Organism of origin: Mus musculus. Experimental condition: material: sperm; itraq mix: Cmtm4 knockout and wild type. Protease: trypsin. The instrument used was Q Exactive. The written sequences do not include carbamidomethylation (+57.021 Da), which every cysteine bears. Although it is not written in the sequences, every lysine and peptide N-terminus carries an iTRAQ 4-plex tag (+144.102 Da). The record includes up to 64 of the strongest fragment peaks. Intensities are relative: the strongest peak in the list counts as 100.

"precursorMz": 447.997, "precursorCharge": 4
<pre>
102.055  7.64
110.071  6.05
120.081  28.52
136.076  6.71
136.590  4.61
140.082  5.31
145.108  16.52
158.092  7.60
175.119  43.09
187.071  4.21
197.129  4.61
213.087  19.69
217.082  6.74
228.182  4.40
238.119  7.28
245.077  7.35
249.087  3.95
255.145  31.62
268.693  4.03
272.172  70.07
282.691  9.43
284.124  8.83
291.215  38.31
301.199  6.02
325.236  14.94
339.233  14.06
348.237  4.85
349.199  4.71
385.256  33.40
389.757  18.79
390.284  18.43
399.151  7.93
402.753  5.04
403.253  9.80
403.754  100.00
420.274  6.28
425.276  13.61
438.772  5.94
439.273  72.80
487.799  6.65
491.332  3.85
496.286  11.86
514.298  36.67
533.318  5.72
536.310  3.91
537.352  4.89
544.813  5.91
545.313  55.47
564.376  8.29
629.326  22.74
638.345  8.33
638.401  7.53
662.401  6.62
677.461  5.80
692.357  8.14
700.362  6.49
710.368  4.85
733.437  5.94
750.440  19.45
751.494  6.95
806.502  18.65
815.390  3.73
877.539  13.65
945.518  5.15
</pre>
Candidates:
- FKLEAPDADELPR: 99%
Modifications: only the fixed ones
Elemental formula: C75[13C]6H129N19[15N]2O24
Monoisotopic mass: 1787.9661 Da
Protein: Aconitate hydratase, mitochondrial (Aco2, Q99KI0)
Precursor neutral mass: 1787.959 Da
Stretches of unproven order: F1-K2
Marked peaks: E immonium 102.055, F immonium 120.081, y2^2 136.590, intact tag 145.108, y1-NH3 158.092, y1 175.119, internal DA 187.071, internal PD 213.087, internal DE-CO 217.082, internal DE 245.077, y2-NH3 255.145, y2 272.172, b2^2 282.691, internal APD 284.124, b3^2 339.233, y3 385.256, internal PDAD 399.151, b4^2 403.754, b5^2 439.273, b6^2 487.799, y4-H2O 496.286, y4 514.298, b7-H2O^2 536.310, b7^2 545.313, b2 564.376, y5 629.326, b9^2 638.345, b3 677.461, y6 700.362, b4 806.502, y7 815.390, b5 877.539